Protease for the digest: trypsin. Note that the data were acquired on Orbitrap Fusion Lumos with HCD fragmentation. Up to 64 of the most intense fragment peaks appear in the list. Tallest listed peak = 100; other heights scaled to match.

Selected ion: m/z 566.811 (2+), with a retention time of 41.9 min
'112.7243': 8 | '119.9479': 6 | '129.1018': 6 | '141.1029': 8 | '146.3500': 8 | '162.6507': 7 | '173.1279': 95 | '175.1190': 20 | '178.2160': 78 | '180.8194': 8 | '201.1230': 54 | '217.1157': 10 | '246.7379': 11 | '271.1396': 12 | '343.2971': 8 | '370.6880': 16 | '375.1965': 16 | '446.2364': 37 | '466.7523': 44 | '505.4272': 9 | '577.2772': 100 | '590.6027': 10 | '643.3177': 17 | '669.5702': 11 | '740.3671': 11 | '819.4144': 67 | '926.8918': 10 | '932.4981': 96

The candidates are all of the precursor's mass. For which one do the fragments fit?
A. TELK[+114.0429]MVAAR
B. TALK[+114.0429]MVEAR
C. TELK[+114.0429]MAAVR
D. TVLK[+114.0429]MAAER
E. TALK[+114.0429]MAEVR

Option D: TVLK[+114.0429]MAAER. Tally of matched b and y ions: 1 for A, 2 for B, 1 for C, 8 for D and 1 for E.

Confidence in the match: 0.99
Fragment assignments:
| m/z | ion |
|---|---|
| 173.1279 | a2 |
| 175.1190 | y1 |
| 201.1230 | b2 |
| 375.1965 | y3 |
| 446.2364 | y4 |
| 466.7523 | y7^2 |
| 577.2772 | y5 |
| 819.4144 | y6 |
| 932.4981 | y7 |